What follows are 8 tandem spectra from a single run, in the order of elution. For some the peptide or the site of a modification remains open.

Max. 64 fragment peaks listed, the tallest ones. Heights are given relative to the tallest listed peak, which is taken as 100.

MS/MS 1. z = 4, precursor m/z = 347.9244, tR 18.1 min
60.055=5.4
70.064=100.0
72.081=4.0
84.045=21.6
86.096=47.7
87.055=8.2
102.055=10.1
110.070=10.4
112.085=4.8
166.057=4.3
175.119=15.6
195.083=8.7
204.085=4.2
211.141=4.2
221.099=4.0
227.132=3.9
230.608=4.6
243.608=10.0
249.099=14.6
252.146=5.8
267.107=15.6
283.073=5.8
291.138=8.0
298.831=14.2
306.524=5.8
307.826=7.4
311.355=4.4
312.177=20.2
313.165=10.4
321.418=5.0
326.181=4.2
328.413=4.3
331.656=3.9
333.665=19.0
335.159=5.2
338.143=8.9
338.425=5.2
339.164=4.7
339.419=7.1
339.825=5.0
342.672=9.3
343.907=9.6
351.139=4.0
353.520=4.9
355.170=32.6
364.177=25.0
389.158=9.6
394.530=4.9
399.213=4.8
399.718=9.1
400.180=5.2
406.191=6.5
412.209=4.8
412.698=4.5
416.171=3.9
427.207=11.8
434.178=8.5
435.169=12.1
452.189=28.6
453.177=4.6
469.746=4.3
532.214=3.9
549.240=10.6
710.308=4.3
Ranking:
* EHANPLEK[Carbamyl]DHR, strong
Chemical formula: C57H89N21O20 | Calculated monoisotopic mass: 1387.6593 Da | Intensity explained: 62% | Protein match: NADH dehydrogenase, subunit CD (Ubiquinone) (nuoCD, I3R386) | Precursor neutral mass: 1387.668 Da | Stretches of unproven order: E1-H2, E7-K8
Annotation:
60.055=5.4 = unassigned
70.064=100.0 = imm P
72.081=4.0 = unassigned
84.045=21.6 = imm E-H2O
86.096=47.7 = imm L/I
87.055=8.2 = imm N
102.055=10.1 = a1+
110.070=10.4 = imm H
112.085=4.8 = imm R-NH3
166.057=4.3 = unassigned
175.119=15.6 = y1+
195.083=8.7 = unassigned
204.085=4.2 = unassigned
211.141=4.2 = unassigned
221.099=4.0 = unassigned
227.132=3.9 = unassigned
230.608=4.6 = unassigned
243.608=10.0 = unassigned
249.099=14.6 = b2-H2O+
252.146=5.8 = unassigned
267.107=15.6 = b2+
283.073=5.8 = unassigned
291.138=8.0 = y4-NH3++
298.831=14.2 = unassigned
306.524=5.8 = unassigned
307.826=7.4 = unassigned
311.355=4.4 = unassigned
312.177=20.2 = y2+
313.165=10.4 = y7+++
321.418=5.0 = unassigned
326.181=4.2 = unassigned
328.413=4.3 = unassigned
331.656=3.9 = unassigned
333.665=19.0 = unassigned
335.159=5.2 = unassigned
338.143=8.9 = b3+
338.425=5.2 = unassigned
339.164=4.7 = unassigned
339.419=7.1 = unassigned
339.825=5.0 = unassigned
342.672=9.3 = unassigned
343.907=9.6 = unassigned
351.139=4.0 = unassigned
353.520=4.9 = unassigned
355.170=32.6 = y5-H2O++
364.177=25.0 = y5++
389.158=9.6 = unassigned
394.530=4.9 = unassigned
399.213=4.8 = unassigned
399.718=9.1 = unassigned
400.180=5.2 = unassigned
406.191=6.5 = unassigned
412.209=4.8 = y6-NH3++
412.698=4.5 = unassigned
416.171=3.9 = unassigned
427.207=11.8 = y3+
434.178=8.5 = b4-H2O+
435.169=12.1 = unassigned
452.189=28.6 = b4+
453.177=4.6 = unassigned
469.746=4.3 = unassigned
532.214=3.9 = b5-NH3+
549.240=10.6 = b5+
710.308=4.3 = unassigned

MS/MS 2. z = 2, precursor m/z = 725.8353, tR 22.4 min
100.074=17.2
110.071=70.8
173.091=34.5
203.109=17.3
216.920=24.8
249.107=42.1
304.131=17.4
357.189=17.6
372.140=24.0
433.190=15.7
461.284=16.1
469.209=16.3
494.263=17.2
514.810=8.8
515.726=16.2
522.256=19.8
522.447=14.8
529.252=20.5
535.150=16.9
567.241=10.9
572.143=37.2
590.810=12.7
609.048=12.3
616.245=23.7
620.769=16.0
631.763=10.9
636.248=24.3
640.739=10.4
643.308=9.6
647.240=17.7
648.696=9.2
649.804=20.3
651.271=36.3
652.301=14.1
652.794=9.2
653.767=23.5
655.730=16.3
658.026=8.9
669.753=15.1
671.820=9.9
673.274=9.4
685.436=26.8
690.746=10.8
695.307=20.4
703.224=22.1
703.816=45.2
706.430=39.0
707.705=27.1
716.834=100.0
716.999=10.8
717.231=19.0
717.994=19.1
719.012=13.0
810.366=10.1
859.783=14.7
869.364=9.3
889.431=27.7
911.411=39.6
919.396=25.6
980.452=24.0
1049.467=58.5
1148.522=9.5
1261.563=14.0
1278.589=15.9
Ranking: unknown
Precursor neutral mass: 1449.656 Da

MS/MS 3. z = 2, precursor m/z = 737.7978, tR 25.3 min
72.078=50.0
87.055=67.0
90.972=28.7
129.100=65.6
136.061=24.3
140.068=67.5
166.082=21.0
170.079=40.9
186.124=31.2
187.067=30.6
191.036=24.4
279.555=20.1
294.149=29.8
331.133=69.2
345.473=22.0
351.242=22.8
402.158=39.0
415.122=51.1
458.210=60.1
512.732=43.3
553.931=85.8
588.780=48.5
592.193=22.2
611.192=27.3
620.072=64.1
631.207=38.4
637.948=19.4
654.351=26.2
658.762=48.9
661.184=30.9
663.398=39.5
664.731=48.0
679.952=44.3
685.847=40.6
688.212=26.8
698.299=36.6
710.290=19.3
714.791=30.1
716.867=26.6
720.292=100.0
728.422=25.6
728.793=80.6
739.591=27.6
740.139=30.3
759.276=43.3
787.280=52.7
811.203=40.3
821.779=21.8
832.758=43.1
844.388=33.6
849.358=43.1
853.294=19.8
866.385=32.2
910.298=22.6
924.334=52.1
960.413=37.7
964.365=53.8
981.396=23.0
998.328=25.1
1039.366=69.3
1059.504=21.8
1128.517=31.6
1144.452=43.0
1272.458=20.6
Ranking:
* TDNYDGVHDMTGK with a sodium ion in place of a proton (+21.982 Da); the site is not settled, strong
Protein match: Halocyanin (hcp5, I3R3N3) | Precursor neutral mass: 1473.581 Da
Annotation:
72.078=50.0 = imm V
87.055=67.0 = imm N
90.972=28.7 = unassigned
129.100=65.6 = y1-H2O+
136.061=24.3 = unassigned
140.068=67.5 = unassigned
166.082=21.0 = unassigned
170.079=40.9 = unassigned
186.124=31.2 = unassigned
187.067=30.6 = unassigned
191.036=24.4 = unassigned
279.555=20.1 = unassigned
294.149=29.8 = unassigned
331.133=69.2 = unassigned
345.473=22.0 = unassigned
351.242=22.8 = unassigned
402.158=39.0 = unassigned
415.122=51.1 = unassigned
458.210=60.1 = unassigned
512.732=43.3 = unassigned
553.931=85.8 = unassigned
588.780=48.5 = unassigned
592.193=22.2 = unassigned
611.192=27.3 = unassigned
620.072=64.1 = unassigned
631.207=38.4 = unassigned
637.948=19.4 = unassigned
654.351=26.2 = unassigned
658.762=48.9 = unassigned
661.184=30.9 = unassigned
663.398=39.5 = unassigned
664.731=48.0 = b12++
679.952=44.3 = unassigned
685.847=40.6 = unassigned
688.212=26.8 = b6+
698.299=36.6 = unassigned
710.290=19.3 = unassigned
714.791=30.1 = unassigned
716.867=26.6 = unassigned
720.292=100.0 = unassigned
728.422=25.6 = unassigned
728.793=80.6 = precursor-H2O++
739.591=27.6 = unassigned
740.139=30.3 = unassigned
759.276=43.3 = unassigned
787.280=52.7 = b7+
811.203=40.3 = unassigned
821.779=21.8 = unassigned
832.758=43.1 = unassigned
844.388=33.6 = y8+
849.358=43.1 = unassigned
853.294=19.8 = unassigned
866.385=32.2 = unassigned
910.298=22.6 = unassigned
924.334=52.1 = b8+
960.413=37.7 = unassigned
964.365=53.8 = y9-NH3+
981.396=23.0 = y9+
998.328=25.1 = unassigned
1039.366=69.3 = b9+
1059.504=21.8 = unassigned
1128.517=31.6 = unassigned
1144.452=43.0 = y10+
1272.458=20.6 = unassigned

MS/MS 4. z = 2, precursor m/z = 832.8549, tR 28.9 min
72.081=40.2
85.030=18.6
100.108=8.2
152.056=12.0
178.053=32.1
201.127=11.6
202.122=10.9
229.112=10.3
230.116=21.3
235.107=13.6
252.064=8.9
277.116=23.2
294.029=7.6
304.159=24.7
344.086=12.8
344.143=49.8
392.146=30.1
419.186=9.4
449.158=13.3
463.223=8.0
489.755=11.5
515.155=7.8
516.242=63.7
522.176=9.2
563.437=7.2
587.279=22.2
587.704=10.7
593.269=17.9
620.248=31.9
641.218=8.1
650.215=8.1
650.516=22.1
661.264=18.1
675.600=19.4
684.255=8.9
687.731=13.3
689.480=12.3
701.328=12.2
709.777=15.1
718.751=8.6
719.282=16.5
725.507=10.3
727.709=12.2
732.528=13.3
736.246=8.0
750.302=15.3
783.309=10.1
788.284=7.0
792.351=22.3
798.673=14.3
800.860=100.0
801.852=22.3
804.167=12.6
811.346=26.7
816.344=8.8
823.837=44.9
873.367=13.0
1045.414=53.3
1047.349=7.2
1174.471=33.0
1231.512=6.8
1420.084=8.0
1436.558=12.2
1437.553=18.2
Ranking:
* VEDFEN[Deamidated]GGDGGAPDER, strong
Chemical formula: C67H97N19O31 | Calculated monoisotopic mass: 1663.6598 Da | Intensity explained: 44% | Protein match: PGF-CTERM sorting domain-containing protein (HFX_2555, I3R7M6) | Precursor neutral mass: 1663.695 Da | Stretches of unproven order: N6-G7, E15-R16
Annotation:
72.081=40.2 = imm V
85.030=18.6 = unassigned
100.108=8.2 = unassigned
152.056=12.0 = unassigned
178.053=32.1 = unassigned
201.127=11.6 = a2+
202.122=10.9 = unassigned
229.112=10.3 = unassigned
230.116=21.3 = unassigned
235.107=13.6 = unassigned
252.064=8.9 = unassigned
277.116=23.2 = unassigned
294.029=7.6 = unassigned
304.159=24.7 = y2+
344.086=12.8 = unassigned
344.143=49.8 = b3+
392.146=30.1 = internal-EDF
419.186=9.4 = y3+
449.158=13.3 = unassigned
463.223=8.0 = unassigned
489.755=11.5 = unassigned
515.155=7.8 = unassigned
516.242=63.7 = y4+
522.176=9.2 = unassigned
563.437=7.2 = unassigned
587.279=22.2 = y5+
587.704=10.7 = unassigned
593.269=17.9 = unassigned
620.248=31.9 = b5+
641.218=8.1 = unassigned
650.215=8.1 = unassigned
650.516=22.1 = unassigned
661.264=18.1 = y13++
675.600=19.4 = unassigned
684.255=8.9 = unassigned
687.731=13.3 = unassigned
689.480=12.3 = unassigned
701.328=12.2 = y7+
709.777=15.1 = y14-H2O++
718.751=8.6 = unassigned
719.282=16.5 = unassigned
725.507=10.3 = unassigned
727.709=12.2 = unassigned
732.528=13.3 = unassigned
736.246=8.0 = unassigned
750.302=15.3 = unassigned
783.309=10.1 = y15++
788.284=7.0 = unassigned
792.351=22.3 = unassigned
798.673=14.3 = unassigned
800.860=100.0 = unassigned
801.852=22.3 = unassigned
804.167=12.6 = unassigned
811.346=26.7 = unassigned
816.344=8.8 = y8+
823.837=44.9 = precursor-H2O++
873.367=13.0 = y9+
1045.414=53.3 = y11+
1047.349=7.2 = unassigned
1174.471=33.0 = y12+
1231.512=6.8 = unassigned
1420.084=8.0 = unassigned
1436.558=12.2 = y14+
1437.553=18.2 = y14+ M+1

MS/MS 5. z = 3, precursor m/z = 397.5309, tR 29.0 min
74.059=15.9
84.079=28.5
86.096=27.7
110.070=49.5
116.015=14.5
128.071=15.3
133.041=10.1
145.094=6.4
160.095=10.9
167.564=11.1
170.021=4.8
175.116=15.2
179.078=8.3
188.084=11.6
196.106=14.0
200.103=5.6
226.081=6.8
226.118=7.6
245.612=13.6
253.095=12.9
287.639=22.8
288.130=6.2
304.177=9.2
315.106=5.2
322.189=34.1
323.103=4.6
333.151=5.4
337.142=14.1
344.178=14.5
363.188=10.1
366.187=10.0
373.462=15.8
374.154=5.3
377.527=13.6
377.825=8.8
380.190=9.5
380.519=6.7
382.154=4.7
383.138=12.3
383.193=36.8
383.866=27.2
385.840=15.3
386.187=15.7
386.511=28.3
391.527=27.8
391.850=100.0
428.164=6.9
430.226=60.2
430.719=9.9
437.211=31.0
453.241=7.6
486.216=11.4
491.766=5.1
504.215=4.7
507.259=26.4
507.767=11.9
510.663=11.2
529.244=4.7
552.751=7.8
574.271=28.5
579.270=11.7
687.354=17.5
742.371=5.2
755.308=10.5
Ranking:
* C[Carbamidomethyl]K[Carbamyl]TAIHDFR, strong
Chemical formula: C50H79N17O15S | Calculated monoisotopic mass: 1189.5662 Da | Intensity explained: 50% | Protein match: DJ-1/PfpI family protein (pfpI, I3R4A3) | Precursor neutral mass: 1189.571 Da | Stretches of unproven order: C1-K2, T3-A4
Annotation:
74.059=15.9 = imm T
84.079=28.5 = unassigned
86.096=27.7 = imm L/I
110.070=49.5 = imm H
116.015=14.5 = unassigned
128.071=15.3 = unassigned
133.041=10.1 = a1+
145.094=6.4 = unassigned
160.095=10.9 = unassigned
167.564=11.1 = unassigned
170.021=4.8 = unassigned
175.116=15.2 = y1+
179.078=8.3 = unassigned
188.084=11.6 = unassigned
196.106=14.0 = unassigned
200.103=5.6 = unassigned
226.081=6.8 = unassigned
226.118=7.6 = unassigned
245.612=13.6 = unassigned
253.095=12.9 = unassigned
287.639=22.8 = y4++
288.130=6.2 = unassigned
304.177=9.2 = y2-H2O+
315.106=5.2 = b2-NH3+
322.189=34.1 = y2+
323.103=4.6 = unassigned
333.151=5.4 = unassigned
337.142=14.1 = unassigned
344.178=14.5 = y5++
363.188=10.1 = unassigned
366.187=10.0 = unassigned
373.462=15.8 = unassigned
374.154=5.3 = unassigned
377.527=13.6 = unassigned
377.825=8.8 = unassigned
380.190=9.5 = unassigned
380.519=6.7 = unassigned
382.154=4.7 = unassigned
383.138=12.3 = unassigned
383.193=36.8 = unassigned
383.866=27.2 = unassigned
385.840=15.3 = unassigned
386.187=15.7 = unassigned
386.511=28.3 = unassigned
391.527=27.8 = precursor-H2O+++
391.850=100.0 = precursor-NH3+++
428.164=6.9 = unassigned
430.226=60.2 = y7++
430.719=9.9 = unassigned
437.211=31.0 = y3+
453.241=7.6 = unassigned
486.216=11.4 = b4-H2O+
491.766=5.1 = unassigned
504.215=4.7 = b4+
507.259=26.4 = y8-NH3++
507.767=11.9 = unassigned
510.663=11.2 = unassigned
529.244=4.7 = unassigned
552.751=7.8 = unassigned
574.271=28.5 = y4+
579.270=11.7 = unassigned
687.354=17.5 = y5+
742.371=5.2 = unassigned
755.308=10.5 = unassigned

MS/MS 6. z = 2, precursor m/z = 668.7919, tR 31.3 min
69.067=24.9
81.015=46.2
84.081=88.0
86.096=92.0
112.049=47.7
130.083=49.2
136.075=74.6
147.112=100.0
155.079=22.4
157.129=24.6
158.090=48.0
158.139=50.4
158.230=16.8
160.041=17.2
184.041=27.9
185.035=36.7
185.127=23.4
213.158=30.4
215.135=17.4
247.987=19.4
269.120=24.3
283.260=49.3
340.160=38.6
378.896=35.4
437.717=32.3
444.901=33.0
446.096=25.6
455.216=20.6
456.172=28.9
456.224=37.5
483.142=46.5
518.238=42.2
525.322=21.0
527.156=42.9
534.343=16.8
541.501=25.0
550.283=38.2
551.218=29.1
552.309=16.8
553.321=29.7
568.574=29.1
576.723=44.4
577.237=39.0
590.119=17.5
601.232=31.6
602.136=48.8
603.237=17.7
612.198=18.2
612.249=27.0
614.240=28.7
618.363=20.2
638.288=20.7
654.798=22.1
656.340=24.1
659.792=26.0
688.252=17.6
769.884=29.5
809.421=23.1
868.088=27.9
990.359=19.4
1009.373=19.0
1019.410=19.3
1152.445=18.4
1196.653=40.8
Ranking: unassigned
Precursor neutral mass: 1335.569 Da

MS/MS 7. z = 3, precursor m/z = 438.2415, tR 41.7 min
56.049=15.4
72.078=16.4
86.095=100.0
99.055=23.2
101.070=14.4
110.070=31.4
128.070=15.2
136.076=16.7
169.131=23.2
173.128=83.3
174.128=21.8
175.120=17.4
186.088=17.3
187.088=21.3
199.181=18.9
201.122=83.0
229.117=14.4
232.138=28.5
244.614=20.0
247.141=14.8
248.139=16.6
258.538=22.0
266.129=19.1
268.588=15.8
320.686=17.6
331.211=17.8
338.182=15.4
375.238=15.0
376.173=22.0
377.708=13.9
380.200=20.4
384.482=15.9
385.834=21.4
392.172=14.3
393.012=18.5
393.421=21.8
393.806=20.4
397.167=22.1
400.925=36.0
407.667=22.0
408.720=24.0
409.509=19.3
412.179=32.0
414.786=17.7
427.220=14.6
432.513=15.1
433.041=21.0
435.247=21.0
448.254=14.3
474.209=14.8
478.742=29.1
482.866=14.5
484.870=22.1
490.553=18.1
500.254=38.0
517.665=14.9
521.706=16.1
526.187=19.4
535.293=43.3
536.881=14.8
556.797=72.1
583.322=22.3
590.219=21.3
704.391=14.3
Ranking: no peptide assigned
Precursor neutral mass: 1311.703 Da

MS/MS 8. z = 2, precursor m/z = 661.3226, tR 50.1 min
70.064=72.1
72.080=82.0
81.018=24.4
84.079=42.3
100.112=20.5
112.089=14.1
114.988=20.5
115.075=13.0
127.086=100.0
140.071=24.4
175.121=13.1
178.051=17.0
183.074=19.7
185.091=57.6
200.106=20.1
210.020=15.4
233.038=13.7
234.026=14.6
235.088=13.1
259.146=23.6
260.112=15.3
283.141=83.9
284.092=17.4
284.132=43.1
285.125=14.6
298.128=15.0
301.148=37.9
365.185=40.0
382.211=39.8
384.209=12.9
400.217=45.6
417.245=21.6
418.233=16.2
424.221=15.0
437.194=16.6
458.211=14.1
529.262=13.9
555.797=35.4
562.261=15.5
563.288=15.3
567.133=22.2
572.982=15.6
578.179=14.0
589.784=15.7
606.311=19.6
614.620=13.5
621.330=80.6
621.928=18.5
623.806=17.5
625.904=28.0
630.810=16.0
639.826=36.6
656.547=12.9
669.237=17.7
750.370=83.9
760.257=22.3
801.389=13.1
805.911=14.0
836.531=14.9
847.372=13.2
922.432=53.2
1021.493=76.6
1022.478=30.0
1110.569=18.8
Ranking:
* EK[Carbamyl]VGDEGFLRE, weak
* [Carbamyl]-EKVGDEGFLRE, very weak
Protein match: 2-oxo acid dehydrogenase (pdhA1, I3R8Q6) | Precursor neutral mass: 1320.631 Da
Annotation, taking the likeliest candidate:
70.064=72.1 = unassigned
72.080=82.0 = imm V
81.018=24.4 = unassigned
84.079=42.3 = unassigned
100.112=20.5 = unassigned
112.089=14.1 = unassigned
114.988=20.5 = unassigned
115.075=13.0 = unassigned
127.086=100.0 = unassigned
140.071=24.4 = unassigned
175.121=13.1 = unassigned
178.051=17.0 = unassigned
183.074=19.7 = unassigned
185.091=57.6 = unassigned
200.106=20.1 = unassigned
210.020=15.4 = unassigned
233.038=13.7 = unassigned
234.026=14.6 = unassigned
235.088=13.1 = unassigned
259.146=23.6 = unassigned
260.112=15.3 = unassigned
283.141=83.9 = b2-H2O+
284.092=17.4 = unassigned
284.132=43.1 = unassigned
285.125=14.6 = unassigned
298.128=15.0 = unassigned
301.148=37.9 = b2+
365.185=40.0 = unassigned
382.211=39.8 = b3-H2O+
384.209=12.9 = unassigned
400.217=45.6 = b3+
417.245=21.6 = y3+
418.233=16.2 = unassigned
424.221=15.0 = unassigned
437.194=16.6 = unassigned
458.211=14.1 = unassigned
529.262=13.9 = unassigned
555.797=35.4 = unassigned
562.261=15.5 = unassigned
563.288=15.3 = unassigned
567.133=22.2 = unassigned
572.982=15.6 = unassigned
578.179=14.0 = unassigned
589.784=15.7 = unassigned
606.311=19.6 = unassigned
614.620=13.5 = unassigned
621.330=80.6 = y5+
621.928=18.5 = unassigned
623.806=17.5 = unassigned
625.904=28.0 = unassigned
630.810=16.0 = unassigned
639.826=36.6 = unassigned
656.547=12.9 = unassigned
669.237=17.7 = unassigned
750.370=83.9 = y6+
760.257=22.3 = unassigned
801.389=13.1 = unassigned
805.911=14.0 = unassigned
836.531=14.9 = unassigned
847.372=13.2 = unassigned
922.432=53.2 = y8+
1021.493=76.6 = y9+
1022.478=30.0 = unassigned
1110.569=18.8 = unassigned

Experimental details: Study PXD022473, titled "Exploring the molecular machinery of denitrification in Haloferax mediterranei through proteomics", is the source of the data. This one is from Haloferax mediterranei ATCC 33500. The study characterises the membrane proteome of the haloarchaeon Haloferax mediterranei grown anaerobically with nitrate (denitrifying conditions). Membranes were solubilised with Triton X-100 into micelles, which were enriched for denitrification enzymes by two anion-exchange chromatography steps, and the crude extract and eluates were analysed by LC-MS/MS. Sample details: strain: R-4 (ATCC 33500); material: membrane fraction (detergent micelles); genotype: wild type; treatment: anaerobic with 50 mM nitrate (denitrifying); time: 6 days anaerobic incubation; medium: 20% salt water with 0.5% yeast extract; extract: Triton X-100 solubilised membrane proteins; method: reversed-phase peptide LC, positive ESI QTOF, Auto MS/MS. The peptides result from digestion with trypsin. These are CID spectra.